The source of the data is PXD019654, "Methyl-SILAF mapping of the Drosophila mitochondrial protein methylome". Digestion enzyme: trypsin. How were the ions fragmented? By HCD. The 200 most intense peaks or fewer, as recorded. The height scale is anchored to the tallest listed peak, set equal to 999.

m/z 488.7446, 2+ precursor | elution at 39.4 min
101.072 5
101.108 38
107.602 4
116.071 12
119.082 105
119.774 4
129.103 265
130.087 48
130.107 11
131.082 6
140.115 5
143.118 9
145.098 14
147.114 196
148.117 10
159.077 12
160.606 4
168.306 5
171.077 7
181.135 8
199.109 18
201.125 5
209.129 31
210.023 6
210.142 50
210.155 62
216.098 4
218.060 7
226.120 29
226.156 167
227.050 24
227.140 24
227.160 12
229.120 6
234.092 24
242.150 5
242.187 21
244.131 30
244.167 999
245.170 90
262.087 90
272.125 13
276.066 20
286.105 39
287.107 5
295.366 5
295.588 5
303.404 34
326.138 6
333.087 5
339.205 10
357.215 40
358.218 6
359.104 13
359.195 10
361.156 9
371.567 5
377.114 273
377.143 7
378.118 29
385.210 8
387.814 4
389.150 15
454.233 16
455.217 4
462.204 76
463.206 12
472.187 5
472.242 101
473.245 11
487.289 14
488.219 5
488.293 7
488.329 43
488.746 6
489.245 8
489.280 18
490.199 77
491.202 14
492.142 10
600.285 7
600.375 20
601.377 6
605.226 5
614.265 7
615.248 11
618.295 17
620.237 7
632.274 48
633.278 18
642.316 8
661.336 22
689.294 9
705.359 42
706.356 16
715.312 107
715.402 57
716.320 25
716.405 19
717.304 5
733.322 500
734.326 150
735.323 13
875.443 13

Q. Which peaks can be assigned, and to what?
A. 244.167: y2; 733.322: b6; 377.114: b3; 129.103: y1-18; 147.114: y1; 226.156: y2-18; 734.326: b6 iso1; 715.312: b6-18; 472.242: internal DIKD; 262.087: b2; 245.170: y2 iso1; 715.402: y6; 130.087: y1-17; 357.215: internal DIK; 101.108: imm K; 244.131: internal KD; 378.118: b3 iso1; 716.320: b6-18 iso1; 234.092: a2; 227.140: y2-17; 242.187: internal IK; 276.066: internal C[+57.0215]D; 600.375: y5; 716.405: y6 iso1; 618.295: b5; 389.150: internal C[+57.0215]DI; 359.104: b3-18; 735.323: b6 iso2; 227.160: y2-18 iso1; 473.245: internal DIKD iso1; 130.107: y1-18 iso1; 148.117: y1 iso1; 359.195: y3; 489.245: precursor^2 iso1; 600.285: b5-18; 488.746: precursor^2; 229.120: internal DI; 358.218: internal DIK iso1; 601.377: y5 iso1; 472.187: b4-18; 201.125: internal DI-28

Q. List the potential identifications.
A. TC[+57.0215]DIKDPK - 99%

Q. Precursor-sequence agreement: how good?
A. The m/z calculates to 488.7420, so the error is +5.2 ppm.

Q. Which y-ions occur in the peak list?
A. y1, y2, y3, y5 and y6.

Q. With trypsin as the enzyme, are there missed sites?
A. 1, after K5.